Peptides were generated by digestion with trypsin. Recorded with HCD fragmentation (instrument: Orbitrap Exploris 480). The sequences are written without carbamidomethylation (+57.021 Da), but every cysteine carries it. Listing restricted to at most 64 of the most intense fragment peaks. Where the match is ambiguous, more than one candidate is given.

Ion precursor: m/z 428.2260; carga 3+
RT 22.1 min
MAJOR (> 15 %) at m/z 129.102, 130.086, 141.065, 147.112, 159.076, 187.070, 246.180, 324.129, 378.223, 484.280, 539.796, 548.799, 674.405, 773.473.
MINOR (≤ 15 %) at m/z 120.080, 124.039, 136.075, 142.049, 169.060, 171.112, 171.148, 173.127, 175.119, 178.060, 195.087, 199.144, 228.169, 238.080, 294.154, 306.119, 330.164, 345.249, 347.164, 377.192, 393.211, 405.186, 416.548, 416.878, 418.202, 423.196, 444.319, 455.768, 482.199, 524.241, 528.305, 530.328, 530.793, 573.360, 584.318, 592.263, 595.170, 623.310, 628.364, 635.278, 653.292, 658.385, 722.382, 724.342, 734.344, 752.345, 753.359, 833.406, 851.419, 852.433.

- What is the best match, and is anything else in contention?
  * DAEGHVTEVVVK - very strong, 99%

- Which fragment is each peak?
  147.112 -> y1; 246.180 -> y2; 345.249 -> y3; 173.127 -> y3++; 444.319 -> y4; 573.360 -> y5; 674.405 -> y6; 773.473 -> y7; 455.768 -> y8++; 484.280 -> y9++; 548.799 -> y10++; 584.318 -> y11++; 187.070 -> b2; 129.102 -> y1-H2O; 130.086 -> y1-NH3; 228.169 -> y2-H2O; 539.796 -> y10-H2O++; 169.060 -> b2-H2O; 159.076 -> a2; 171.148 -> internal-VV-CO; 195.087 -> internal-GH; 199.144 -> internal-VV; 294.154 -> internal-GHV; 306.119 -> internal-EGH-H2O; 324.129 -> internal-EGH; 330.164 -> internal-VTE; 423.196 -> internal-EGHV

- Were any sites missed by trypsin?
  Missed cleavages: none.

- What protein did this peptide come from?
  Probable glutamine--tRNA ligase (qars-1, O62431), residues 662 to 673.

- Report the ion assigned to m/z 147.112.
  The ion y1 accounts for m/z 147.112: the last residue (K), charge 1+.

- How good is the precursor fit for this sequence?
  Taking 428.2261 as the calculated m/z, the error equals -0.2 ppm.